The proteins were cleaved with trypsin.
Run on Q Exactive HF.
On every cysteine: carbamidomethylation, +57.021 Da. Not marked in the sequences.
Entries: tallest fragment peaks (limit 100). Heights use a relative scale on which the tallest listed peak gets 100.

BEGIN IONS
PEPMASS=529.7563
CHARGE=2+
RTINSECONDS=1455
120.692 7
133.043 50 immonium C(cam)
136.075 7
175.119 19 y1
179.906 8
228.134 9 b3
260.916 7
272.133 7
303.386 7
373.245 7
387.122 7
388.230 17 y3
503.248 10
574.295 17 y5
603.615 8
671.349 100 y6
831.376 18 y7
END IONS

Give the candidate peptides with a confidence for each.
AGVCPADNVR, probability 99%

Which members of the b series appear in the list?
b3.